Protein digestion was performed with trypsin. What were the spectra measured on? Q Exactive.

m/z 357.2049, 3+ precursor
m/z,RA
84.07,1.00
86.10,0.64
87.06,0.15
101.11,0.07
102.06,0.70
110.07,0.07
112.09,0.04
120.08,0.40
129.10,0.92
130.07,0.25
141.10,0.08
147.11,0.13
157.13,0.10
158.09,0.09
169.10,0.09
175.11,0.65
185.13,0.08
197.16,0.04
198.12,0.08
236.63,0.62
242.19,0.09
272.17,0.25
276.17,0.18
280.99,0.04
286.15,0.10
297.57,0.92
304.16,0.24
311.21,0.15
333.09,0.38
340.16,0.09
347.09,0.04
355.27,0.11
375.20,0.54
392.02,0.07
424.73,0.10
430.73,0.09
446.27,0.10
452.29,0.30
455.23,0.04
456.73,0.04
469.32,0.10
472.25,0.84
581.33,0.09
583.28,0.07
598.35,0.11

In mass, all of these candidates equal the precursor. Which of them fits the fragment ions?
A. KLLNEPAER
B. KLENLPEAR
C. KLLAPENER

Choice A (KLLNEPAER). Matched b and y fragment ions: 8 for A, 5 for B and 3 for C.

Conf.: 0.99
What each peak is: 86.10 (immonium L/I), 87.06 (immonium N), 101.11 (a1), 102.06 (immonium E), 112.09 (immonium R-NH3), 158.09 (y1-NH3), 236.63 (y4++), 242.19 (b2), 286.15 (y2-H2O), 304.16 (y2), 355.27 (b3), 375.20 (y3), 452.29 (b4-NH3), 469.32 (b4), 472.25 (y4), 581.33 (b5-NH3), 583.28 (y5-H2O), 598.35 (b5)